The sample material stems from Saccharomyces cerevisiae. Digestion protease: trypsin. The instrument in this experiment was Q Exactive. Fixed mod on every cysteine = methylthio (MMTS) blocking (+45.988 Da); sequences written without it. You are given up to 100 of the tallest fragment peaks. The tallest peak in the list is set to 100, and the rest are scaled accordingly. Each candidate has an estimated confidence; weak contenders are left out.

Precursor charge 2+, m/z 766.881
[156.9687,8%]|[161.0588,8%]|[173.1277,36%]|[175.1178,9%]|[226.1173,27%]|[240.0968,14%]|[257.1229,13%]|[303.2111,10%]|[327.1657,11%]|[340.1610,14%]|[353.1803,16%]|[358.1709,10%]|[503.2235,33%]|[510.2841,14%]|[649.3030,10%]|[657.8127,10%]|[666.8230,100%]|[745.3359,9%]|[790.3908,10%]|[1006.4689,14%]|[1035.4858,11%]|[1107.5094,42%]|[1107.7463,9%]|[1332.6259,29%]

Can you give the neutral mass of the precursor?
Subtract 1.00728 from the m/z and multiply the result by 2: 1531.747 Da.

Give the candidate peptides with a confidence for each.
1) TVPQTSEQETEKR 99%

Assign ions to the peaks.
y1 = 175.1178; y2 = 303.2111; y6 = 790.3908; y8 = 1006.4689; y9 = 1107.5094; y11 = 1332.6259; y11++ = 666.8230; y11-H2O++ = 657.8127; a2 = 173.1277; int PQ = 226.1173; int PQT = 327.1657